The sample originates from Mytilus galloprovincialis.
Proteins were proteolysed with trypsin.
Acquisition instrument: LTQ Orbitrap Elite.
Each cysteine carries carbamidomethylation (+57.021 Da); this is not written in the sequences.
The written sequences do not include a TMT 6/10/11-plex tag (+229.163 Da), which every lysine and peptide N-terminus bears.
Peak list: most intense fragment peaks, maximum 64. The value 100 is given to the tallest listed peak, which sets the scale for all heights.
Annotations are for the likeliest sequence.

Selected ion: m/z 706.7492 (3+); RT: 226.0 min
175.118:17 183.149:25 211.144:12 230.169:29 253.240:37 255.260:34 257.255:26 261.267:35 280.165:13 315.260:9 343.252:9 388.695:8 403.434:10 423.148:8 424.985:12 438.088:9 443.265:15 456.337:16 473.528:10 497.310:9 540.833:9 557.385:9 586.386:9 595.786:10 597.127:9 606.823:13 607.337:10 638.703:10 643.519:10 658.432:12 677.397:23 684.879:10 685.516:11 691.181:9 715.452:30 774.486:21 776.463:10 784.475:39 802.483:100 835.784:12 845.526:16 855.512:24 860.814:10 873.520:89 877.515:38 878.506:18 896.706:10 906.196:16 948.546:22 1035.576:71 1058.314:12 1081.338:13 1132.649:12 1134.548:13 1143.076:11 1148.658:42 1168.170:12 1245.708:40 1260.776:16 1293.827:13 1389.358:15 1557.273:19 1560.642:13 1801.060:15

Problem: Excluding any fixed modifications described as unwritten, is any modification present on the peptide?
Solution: No.

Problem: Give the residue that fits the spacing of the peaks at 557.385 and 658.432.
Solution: It works out to 101.047, which fits threonine (T) (residue mass 101.048).

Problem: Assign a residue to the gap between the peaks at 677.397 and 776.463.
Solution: That is a gap of 99.066, so it matches valine (V) (residue mass 99.068).

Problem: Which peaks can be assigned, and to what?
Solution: b6 at 802.48, b7 at 873.52, y9 at 1035.58, y10 at 1148.66, y11 at 1245.71, b6-H2O at 784.48, y7 at 877.52, b5 at 715.45, intact tag at 230.17, internal PL-CO at 183.15, b7-H2O at 855.51, y5 at 677.40, y8 at 948.55, a6 at 774.49, y1 at 175.12, b2 at 456.34, a7 at 845.53, internal PL at 211.14, b4 at 658.43, y6 at 776.46, b3 at 557.39, b1 at 343.25, a1 at 315.26

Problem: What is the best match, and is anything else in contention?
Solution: LITTGSAPLSATVLEFLR
ID confidence: very strong

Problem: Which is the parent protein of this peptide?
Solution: Long-chain-fatty-acid--CoA ligase (MGAL_10B018154, A0A8B6BMF4), residues 415 to 432.

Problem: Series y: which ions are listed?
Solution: y1, y5, y6, y7, y8, y9, y10 and y11.

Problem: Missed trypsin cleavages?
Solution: No missed sites.